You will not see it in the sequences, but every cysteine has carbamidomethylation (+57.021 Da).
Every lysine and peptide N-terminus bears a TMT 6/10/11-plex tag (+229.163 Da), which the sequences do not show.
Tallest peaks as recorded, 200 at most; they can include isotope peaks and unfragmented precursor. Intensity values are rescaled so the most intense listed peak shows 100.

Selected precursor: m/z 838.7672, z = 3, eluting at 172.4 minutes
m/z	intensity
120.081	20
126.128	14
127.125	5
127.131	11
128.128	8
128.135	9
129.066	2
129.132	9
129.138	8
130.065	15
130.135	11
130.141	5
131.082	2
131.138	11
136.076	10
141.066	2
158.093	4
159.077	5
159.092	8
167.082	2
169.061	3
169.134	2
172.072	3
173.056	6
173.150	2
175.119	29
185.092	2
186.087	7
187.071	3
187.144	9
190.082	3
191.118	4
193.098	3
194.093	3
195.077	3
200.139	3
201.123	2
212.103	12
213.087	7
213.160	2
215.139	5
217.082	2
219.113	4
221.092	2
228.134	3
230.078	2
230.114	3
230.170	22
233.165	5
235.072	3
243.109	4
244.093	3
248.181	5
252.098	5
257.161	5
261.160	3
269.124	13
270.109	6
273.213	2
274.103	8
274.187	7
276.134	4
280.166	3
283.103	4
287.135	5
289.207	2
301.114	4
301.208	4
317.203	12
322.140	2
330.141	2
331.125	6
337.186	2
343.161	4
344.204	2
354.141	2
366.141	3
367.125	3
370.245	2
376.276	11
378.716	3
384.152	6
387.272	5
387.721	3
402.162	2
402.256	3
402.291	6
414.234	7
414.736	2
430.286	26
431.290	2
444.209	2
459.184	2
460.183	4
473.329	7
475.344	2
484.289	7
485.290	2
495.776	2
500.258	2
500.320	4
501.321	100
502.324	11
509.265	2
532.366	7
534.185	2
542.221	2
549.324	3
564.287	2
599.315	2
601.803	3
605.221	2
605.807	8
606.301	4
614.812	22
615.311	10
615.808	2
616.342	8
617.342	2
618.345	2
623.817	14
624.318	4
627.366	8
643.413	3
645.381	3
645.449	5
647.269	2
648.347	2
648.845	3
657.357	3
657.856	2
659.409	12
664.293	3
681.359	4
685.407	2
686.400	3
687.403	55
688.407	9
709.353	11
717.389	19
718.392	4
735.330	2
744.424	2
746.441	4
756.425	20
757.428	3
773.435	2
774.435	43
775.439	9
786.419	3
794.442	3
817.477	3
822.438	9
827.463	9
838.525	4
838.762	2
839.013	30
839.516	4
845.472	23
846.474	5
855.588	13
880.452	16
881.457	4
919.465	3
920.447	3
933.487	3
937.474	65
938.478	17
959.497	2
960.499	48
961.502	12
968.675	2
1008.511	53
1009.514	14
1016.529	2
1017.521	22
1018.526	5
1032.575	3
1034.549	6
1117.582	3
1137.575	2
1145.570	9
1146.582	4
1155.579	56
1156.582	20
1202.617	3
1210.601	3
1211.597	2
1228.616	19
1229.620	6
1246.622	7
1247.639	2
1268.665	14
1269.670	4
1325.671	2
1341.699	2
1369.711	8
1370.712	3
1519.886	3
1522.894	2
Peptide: SLAWSADGQTLFAGYTDNLVR (0.99)
Precursor error: +1.8 ppm
Matched intensity: 75%
Bond coverage: 19 of 20
Organism: Homo sapiens
Measured neutral mass: 2513.280 Da
Stretches of unproven order: D17-N18
Labelled peaks:
imm F 120.081
tag reporter 126.128
tag reporter 127.125
tag reporter 127.131
tag reporter 128.128
tag reporter 128.135
int. AG 129.066
tag reporter 129.132
tag reporter 129.138
tag reporter 130.135
tag reporter 130.141
int. SA-CO 131.082
tag reporter 131.138
imm Y 136.076
int. SA-H2O 141.066
y1-NH3 158.093
int. SA 159.077
imm W 159.092
int. DG 173.056
y1 175.119
int. GQ 186.087
int. AD 187.071
int. TL-CO 187.144
int. FA-CO 191.118
int. GY-CO 193.098
int. NL-CO 200.139
int. QT-H2O 212.103
int. LV 213.160
int. TL 215.139
int. TD 217.082
int. FA 219.113
int. GY 221.092
int. NL 228.134
int. DN 230.078
int. QT 230.114
whole tag 230.170
int. LF-CO 233.165
int. ADG 244.093
y2-NH3 257.161
int. LF 261.160
int. GQT-H2O 269.124
int. SAD 274.103
y2 274.187
int. FAG 276.134
int. GQT 287.135
a1 289.207
int. DGQ 301.114
b1 317.203
int. GYT 322.140
int. TDN 331.125
int. DNL 343.161
y3-NH3 370.245
y3 387.272
int. DGQT 402.162
a2 402.291
b2 430.286
b2 isotope 431.290
int. TDNL 444.209
int. WSAD 460.183
a3 473.329
y4-NH3 484.289
y4-NH3 isotope 485.290
b3 501.321
b3 isotope 502.324
y5-NH3 599.315
y5 616.342
y5 isotope 617.342
a4 659.409
b4 687.403
b4 isotope 688.407
y6 717.389
y6 isotope 718.392
a5 746.441
b5-H2O 756.425
b5-H2O isotope 757.428
b5 774.435
b5 isotope 775.439
a6 817.477
b6-H2O 827.463
precursor+++ 838.762
b6 845.472
b6 isotope 846.474
y7 880.452
y7 isotope 881.457
y8-H2O 919.465
y8-NH3 920.447
y8 937.474
y8 isotope 938.478
b7 960.499
b7 isotope 961.502
y9 1008.511
y9 isotope 1009.514
b8 1017.521
b8 isotope 1018.526
a9 1117.582
y10-H2O 1137.575
b9 1145.570
b9 isotope 1146.582
y10 1155.579
y10 isotope 1156.582
b10-H2O 1228.616
b10-H2O isotope 1229.620
b10 1246.622
y11 1268.665
y11 isotope 1269.670
b11-H2O 1341.699
y12 1369.711
y12 isotope 1370.712

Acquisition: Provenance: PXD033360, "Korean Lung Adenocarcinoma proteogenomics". Organism: Homo sapiens. The sample: material: lung tissue; clinical group: never-smoker lung adenocarcinoma without EGFR or ALK alteration; extract: tryptic peptides, high-pH reversed-phase fraction, global proteome; fraction: 8. Proteins were subjected to digestion with trypsin. Peptides were fragmented with HCD and the spectra were recorded on Q Exactive.